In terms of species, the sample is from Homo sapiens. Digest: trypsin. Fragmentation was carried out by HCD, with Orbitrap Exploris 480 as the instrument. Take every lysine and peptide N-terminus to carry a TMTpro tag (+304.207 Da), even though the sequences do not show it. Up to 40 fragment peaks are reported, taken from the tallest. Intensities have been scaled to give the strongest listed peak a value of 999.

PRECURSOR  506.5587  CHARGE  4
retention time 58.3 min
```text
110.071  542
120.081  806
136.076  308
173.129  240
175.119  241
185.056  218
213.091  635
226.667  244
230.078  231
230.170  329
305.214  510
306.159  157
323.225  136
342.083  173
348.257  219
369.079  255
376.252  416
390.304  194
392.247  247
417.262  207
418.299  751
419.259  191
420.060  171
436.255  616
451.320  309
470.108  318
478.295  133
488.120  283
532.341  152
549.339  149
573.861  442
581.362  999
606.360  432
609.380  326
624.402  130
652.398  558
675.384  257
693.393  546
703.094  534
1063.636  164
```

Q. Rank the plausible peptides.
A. MLGSLASIIPERK - 0.99

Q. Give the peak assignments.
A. b1 at 436.26, b4 at 693.39, cleaved tag at 305.21, y7++ at 573.86, b3 at 606.36, y8++ at 609.38, y1 at 451.32, b4-H2O at 675.38, y4++ at 417.26, b2 at 549.34

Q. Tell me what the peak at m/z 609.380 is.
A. The peak at m/z 609.380 is y8++: the last 8 residues (ASIIPERK), charge 2+.

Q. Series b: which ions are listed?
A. b1, b2, b3 and b4.

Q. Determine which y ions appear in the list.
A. y1, y4, y7 and y8.

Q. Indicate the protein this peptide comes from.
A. Integrator complex subunit 7 (INTS7, Q9NVH2), residues 125 to 137.